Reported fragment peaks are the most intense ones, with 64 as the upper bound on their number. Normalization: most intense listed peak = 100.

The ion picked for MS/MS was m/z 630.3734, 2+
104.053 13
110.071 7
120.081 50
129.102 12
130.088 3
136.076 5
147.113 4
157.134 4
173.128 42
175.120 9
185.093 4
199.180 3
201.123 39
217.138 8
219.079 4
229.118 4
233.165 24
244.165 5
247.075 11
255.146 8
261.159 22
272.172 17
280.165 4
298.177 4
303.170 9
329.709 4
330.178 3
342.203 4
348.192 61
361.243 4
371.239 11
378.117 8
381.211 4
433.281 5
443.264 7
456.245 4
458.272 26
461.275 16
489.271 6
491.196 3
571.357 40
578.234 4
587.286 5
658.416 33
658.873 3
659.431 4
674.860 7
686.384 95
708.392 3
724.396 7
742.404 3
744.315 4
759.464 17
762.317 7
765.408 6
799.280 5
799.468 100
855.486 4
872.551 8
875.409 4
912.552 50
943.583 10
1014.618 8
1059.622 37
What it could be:
1. SLFLIDISVPR (99%)
Modifications: none | Calculated mass: 1258.7285 Da | Error: +3.0 ppm | Explained intensity: 71% | Protein's organism: Akkermansia muciniphila | Residues the ladder does not order: S1-L2
Fragment matches: {"y1": 175.12, "y2": 272.17, "y3": 371.24, "y4": 458.27, "y5": 571.36, "y6": 686.38, "y7": 799.47, "y8": 912.55, "y9": 1059.62, "b2": 201.12, "b3": 348.19, "b4": 461.28, "y2-NH3": 255.15, "b3-H2O": 330.18, "b4-H2O": 443.26, "a2": 173.13, "a4": 433.28, "internal ID": 229.12, "internal LF-CO": 233.17, "internal LF": 261.16, "internal LID": 342.20, "internal FLID": 489.27, "immonium F": 120.08}
Probably mixed in: MDMISPSIAALTPSLTLK (3+, m/z 630.34): y1 147.11, b2 247.08, y3 361.24, b3 378.12, b4 491.20, b5 578.23, y6 658.42, y7 759.46, b7 762.32, y8 872.55, y9 943.58, y10 1014.62

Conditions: Species sampled: Akkermansia muciniphila ATCC BAA-835. Sample conditions: strain: MucT (ATCC BAA-835); material: cells; medium: basal medium; treatment: vehicle control; time: 12 h. Proteolysis was carried out with trypsin. Setup: Orbitrap Exploris 480, HCD.